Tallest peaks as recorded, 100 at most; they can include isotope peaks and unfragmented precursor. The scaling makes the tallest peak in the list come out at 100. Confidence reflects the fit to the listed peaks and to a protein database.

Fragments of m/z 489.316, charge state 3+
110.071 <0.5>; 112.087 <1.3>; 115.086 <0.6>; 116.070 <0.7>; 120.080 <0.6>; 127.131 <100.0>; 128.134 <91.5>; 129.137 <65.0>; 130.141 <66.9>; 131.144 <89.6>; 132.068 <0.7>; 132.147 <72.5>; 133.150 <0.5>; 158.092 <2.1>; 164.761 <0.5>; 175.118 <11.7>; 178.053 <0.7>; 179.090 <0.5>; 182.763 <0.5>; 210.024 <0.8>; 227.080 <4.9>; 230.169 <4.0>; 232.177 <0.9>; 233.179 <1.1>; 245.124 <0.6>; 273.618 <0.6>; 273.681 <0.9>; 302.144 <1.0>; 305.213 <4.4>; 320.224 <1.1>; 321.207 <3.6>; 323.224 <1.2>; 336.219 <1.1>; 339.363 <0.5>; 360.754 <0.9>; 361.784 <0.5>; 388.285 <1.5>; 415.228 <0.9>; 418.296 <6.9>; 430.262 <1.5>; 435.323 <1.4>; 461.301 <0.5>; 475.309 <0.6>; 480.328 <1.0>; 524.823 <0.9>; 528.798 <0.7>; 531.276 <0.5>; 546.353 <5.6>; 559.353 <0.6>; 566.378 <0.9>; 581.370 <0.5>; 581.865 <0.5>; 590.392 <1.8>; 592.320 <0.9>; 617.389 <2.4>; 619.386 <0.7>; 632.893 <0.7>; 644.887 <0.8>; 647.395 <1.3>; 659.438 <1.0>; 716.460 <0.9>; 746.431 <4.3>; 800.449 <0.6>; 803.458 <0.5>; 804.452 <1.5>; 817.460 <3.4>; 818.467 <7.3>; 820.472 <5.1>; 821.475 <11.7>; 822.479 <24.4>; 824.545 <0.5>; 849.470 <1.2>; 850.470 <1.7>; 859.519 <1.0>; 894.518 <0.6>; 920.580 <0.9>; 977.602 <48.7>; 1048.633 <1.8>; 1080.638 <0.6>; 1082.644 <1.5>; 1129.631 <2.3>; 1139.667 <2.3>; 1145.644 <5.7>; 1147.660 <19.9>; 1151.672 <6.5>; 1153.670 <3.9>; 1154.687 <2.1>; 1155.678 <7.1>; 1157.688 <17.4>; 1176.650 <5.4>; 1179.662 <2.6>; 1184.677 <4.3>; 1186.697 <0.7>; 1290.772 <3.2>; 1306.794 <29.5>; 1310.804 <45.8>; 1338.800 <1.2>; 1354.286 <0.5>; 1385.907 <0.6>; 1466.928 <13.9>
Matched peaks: 175.118 is y1 +R; 360.754 is y3++ +IK[TMTpro]; 920.580 is y5 +AE; 1048.633 is y6 +Q; 524.823 is y6++; 418.296 is b1 +[TMTpro]-L; 546.353 is b2 +Q; 617.389 is b3 +A; 746.431 is b4 +E; 859.519 is b5 +I; 158.092 is y1-NH3; 590.392 is y2-NH3; 112.087 is imm R-NH3; 305.213 is tag ion; 127.131 is tag reporter; 128.134 is tag reporter; 129.137 is tag reporter; 130.141 is tag reporter; 131.144 is tag reporter; 132.147 is tag reporter; 133.150 is tag reporter
Proposed peptide: [TMTpro]-LQAEIK[TMTpro]R - good
Molecular formula: C53[13C]14H118N14[15N]4O17; Bonds covered: 6 of 6; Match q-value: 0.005; Measured neutral mass: 1464.926 Da; Order not shown by the fragments: none

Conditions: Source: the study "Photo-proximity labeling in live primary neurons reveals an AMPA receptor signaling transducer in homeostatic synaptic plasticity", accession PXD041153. Source species: Rattus norvegicus. Photo-proximity labeling with antibody-conjugated flavin photocatalysts was used in live primary rat neurons to biotinylate and recover proteins near the GluA1 subunit of AMPA receptors. Enriched proteins were quantified by TMT multiplexed proteomics to find interactors, leading to a calcium sensor involved in homeostatic plasticity. Experimental condition: material: primary neurons. Peptides were generated by digestion with trypsin. Instrument of acquisition: Orbitrap Exploris 480. The peak lists were processed by MaxQuant, which moves fragments of known charge to their 1+ m/z.